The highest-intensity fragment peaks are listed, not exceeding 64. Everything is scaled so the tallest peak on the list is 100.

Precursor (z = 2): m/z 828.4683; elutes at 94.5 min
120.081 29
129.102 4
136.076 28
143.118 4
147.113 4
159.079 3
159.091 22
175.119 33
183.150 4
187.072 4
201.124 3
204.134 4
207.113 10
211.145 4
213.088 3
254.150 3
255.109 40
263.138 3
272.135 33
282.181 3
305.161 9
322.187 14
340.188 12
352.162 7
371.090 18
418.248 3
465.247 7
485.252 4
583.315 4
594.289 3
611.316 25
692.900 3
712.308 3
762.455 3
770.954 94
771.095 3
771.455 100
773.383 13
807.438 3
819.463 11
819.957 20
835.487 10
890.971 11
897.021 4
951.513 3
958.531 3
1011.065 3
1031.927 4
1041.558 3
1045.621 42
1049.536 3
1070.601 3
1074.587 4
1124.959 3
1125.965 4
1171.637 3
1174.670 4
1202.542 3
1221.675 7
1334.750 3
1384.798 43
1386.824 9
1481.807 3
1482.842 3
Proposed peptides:
* DRPLEPLPGVFIFR (confidence 0.99)
PTMs: none; Chemical formula: C79H122N20O19; Intensity explained: 74%; Bonds covered: 9 of 13; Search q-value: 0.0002; Species: Paracoccus denitrificans; Measured neutral mass: 1654.922 Da; Residues the ladder does not order: P3-L4, P6-L7, P8-V10
What each peak is:
- 175.119: y1+
- 322.187: y2+
- 835.487: y7+
- 418.248: y7++
- 1045.621: y9+
- 1174.670: y10+
- 1384.798: y12+
- 692.900: y12++
- 770.954: y13++
- 272.135: b2+
- 611.316: b5+
- 1074.587: b10+
- 1221.675: b11+
- 1334.750: b12+
- 1481.807: b13+
- 305.161: y2-NH3+
- 255.109: b2-NH3+
- 352.162: b3-NH3+
- 465.247: b4-NH3+
- 594.289: b5-NH3+
- 819.463: prec-H2O++
- 819.957: prec-NH3++
- 183.150: internal PL-CO
- 211.145: internal PL
- 254.150: internal PGV
- 340.188: internal PLE
- 120.081: immonium F
- 771.455: y13++ isotope

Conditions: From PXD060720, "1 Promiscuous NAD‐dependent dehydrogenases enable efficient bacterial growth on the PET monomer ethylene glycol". Organism(s): Paracoccus denitrificans SD1. The sample: material: cells. Proteolytic enzyme: trypsin. Acquisition details: instrument Orbitrap Exploris 480, fragmentation HCD.